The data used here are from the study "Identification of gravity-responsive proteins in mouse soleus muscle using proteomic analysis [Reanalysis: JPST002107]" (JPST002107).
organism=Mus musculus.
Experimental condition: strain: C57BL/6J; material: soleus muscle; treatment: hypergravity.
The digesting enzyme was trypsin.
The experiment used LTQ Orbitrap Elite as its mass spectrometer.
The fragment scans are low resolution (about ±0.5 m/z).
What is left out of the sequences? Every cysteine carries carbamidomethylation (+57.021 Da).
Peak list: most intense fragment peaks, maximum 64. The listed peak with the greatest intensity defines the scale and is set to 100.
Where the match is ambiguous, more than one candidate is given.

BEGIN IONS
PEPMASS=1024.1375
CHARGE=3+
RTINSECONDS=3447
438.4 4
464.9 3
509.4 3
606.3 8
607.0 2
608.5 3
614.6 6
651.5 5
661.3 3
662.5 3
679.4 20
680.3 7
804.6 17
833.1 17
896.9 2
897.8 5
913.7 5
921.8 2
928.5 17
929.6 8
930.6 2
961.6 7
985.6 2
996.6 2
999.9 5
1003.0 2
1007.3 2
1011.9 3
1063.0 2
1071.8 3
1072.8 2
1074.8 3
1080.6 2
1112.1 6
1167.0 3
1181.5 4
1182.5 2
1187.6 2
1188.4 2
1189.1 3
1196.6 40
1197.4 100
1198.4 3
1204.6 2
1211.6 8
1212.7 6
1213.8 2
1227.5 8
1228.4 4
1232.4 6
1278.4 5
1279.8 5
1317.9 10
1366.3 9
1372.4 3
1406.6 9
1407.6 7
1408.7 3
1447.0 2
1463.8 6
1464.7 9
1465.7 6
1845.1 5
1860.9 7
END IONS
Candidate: GLP(ox)GPP(ox)GAP(ox)GPQGFQGPP(ox)GEPGEP(ox)GGSGPMGPR (confidence 40%); another sequence or form (confidence 60%)
Explained peaks: 438.4 b5 | 606.3 y13(2+) | 608.5 b7 | 679.4 b8 | 680.3 b8 isotope | 804.6 y17(2+) | 833.1 y18(2+) | 928.5 y10 | 929.6 y10 isotope | 1187.6 y25-H2O(2+) | 1196.6 y25(2+) | 1211.6 y13 | 1212.7 y13 isotope | 1406.6 b15 | 1407.6 b15 isotope | 1463.8 b16